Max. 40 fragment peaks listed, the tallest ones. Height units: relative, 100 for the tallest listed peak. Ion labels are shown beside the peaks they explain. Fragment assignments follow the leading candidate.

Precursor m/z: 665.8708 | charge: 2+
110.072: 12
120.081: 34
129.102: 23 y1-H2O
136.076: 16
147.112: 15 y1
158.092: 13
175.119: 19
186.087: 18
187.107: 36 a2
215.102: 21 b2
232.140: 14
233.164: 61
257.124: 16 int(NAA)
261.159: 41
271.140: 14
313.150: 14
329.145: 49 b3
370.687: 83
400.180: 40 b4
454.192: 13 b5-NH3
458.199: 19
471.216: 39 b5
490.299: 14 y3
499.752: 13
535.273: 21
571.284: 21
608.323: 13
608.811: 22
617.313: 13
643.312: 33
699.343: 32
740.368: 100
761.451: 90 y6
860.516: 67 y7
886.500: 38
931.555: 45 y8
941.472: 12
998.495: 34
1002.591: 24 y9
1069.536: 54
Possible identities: {"DVNAAVGTIK[GG]TK": "95%"}
Precursor error: +1.4 ppm | Matched intensity: 39% | Bonds covered: 7 of 11 | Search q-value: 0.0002

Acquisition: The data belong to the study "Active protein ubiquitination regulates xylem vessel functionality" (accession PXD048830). Organism(s): Arabidopsis thaliana. Experimental condition: material: seedling; treatment: dexamethasone (DEX); dose: 10 uM; time: 6 h; medium: Murashige and Skoog medium; extract: ubiquitin remnant (K-ε-GG) peptide immunoprecipitation. Proteins were cut into peptides with trypsin. The instrument was Q Exactive Plus, and the fragmentation method was HCD.